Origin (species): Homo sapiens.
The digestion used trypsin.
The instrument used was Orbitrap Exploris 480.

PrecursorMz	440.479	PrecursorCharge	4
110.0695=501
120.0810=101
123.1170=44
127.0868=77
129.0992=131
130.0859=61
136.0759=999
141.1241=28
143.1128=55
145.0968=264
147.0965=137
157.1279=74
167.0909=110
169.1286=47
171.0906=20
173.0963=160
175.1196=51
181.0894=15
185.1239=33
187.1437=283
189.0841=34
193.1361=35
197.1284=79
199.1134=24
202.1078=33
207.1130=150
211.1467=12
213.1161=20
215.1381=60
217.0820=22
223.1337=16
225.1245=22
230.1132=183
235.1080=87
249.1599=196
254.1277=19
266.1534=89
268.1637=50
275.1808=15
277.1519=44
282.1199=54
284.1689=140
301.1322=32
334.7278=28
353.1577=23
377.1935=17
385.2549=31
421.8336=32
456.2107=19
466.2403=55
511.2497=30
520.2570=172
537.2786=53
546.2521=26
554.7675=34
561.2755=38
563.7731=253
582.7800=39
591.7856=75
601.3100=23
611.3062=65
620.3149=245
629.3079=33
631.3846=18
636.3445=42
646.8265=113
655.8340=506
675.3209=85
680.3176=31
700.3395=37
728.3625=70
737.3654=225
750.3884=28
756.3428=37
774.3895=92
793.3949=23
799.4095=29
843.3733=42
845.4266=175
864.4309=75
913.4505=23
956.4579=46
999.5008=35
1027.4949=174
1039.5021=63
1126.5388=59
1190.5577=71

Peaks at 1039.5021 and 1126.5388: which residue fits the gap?
They sit 87.0367 apart, and that matches serine (S) (residue mass 87.0320).

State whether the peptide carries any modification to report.
Yes: carbamidomethylation on H8.

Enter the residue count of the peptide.
Number of residues: 15.

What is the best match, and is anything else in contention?
  ATLYALSH[Carbamidomethyl]AVNNYHK, highly likely, 90%

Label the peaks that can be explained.
110.0695: imm(H); 130.0859: y1-NH3; 136.0759: imm(Y); 145.0968: a2; 187.1437: int. TL-CO; 197.1284: int. TL-H2O; 207.1130: int. YA-CO; 215.1381: int. TL; 235.1080: int. YA; 268.1637: b3-H2O; 282.1199: int. SH[Carbamidomethyl]; 284.1689: y2; 301.1322: int. YH; 353.1577: int. SH[Carbamidomethyl]A; 466.2403: int. ALSH[Carbamidomethyl]; 520.2570: y8^2+; 554.7675: y9-H2O^2+; 561.2755: y4; 563.7731: y9^2+; 611.3062: y10-H2O^2+; 620.3149: y10^2+; 646.8265: y11-H2O^2+; 655.8340: y11^2+; 675.3209: y5; 728.3625: y12-H2O^2+; 737.3654: y12^2+; 774.3895: y6; 845.4266: y7; 1039.5021: y8; 1126.5388: y9

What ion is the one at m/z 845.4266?
The signal at m/z 845.4266 corresponds to y7, namely the last 7 residues (AVNNYHK), charge 1+.